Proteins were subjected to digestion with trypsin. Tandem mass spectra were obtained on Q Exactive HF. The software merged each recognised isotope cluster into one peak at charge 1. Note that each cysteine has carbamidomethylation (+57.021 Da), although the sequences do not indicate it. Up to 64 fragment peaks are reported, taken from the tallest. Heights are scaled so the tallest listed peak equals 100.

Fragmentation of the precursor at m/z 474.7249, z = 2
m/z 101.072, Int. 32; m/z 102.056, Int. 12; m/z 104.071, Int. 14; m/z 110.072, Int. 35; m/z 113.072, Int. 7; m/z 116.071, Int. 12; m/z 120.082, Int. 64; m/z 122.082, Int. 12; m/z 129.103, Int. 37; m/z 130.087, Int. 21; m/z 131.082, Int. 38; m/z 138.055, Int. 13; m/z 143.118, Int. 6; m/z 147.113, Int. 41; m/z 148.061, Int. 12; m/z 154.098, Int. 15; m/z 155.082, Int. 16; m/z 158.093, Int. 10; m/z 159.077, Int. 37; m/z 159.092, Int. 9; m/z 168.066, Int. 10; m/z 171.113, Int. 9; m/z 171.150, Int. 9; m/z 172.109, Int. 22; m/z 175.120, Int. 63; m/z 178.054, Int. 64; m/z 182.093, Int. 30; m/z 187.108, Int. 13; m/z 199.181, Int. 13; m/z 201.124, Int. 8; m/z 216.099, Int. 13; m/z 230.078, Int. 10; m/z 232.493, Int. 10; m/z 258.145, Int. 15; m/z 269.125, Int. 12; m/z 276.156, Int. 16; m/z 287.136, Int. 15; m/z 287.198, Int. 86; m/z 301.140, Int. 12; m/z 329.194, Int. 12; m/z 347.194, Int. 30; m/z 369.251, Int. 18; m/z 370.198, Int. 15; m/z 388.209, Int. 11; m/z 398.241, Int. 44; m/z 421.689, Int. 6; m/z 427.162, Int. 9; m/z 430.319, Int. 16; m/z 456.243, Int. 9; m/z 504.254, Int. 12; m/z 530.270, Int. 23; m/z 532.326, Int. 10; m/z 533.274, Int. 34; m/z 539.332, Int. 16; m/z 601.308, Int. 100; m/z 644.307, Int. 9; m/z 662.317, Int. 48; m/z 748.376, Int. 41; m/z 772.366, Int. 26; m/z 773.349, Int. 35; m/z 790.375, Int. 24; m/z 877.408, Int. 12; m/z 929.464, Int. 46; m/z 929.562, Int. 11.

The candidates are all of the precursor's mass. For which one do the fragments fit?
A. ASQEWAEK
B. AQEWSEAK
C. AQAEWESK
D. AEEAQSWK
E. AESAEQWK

The answer is A, ASQEWAEK.

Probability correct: 99%
Fragment assignments: 101.07 (immonium Q), 102.06 (immonium E), 129.10 (y1-H2O), 130.09 (y1-NH3), 131.08 (a2), 147.11 (y1), 159.08 (b2), 159.09 (immonium W), 258.15 (y2-H2O), 269.13 (b3-H2O), 276.16 (y2), 287.14 (b3), 347.19 (y3), 533.27 (y4), 644.31 (y5-H2O), 662.32 (y5), 772.37 (y6-H2O), 773.35 (y6-NH3), 790.38 (y6), 877.41 (y7)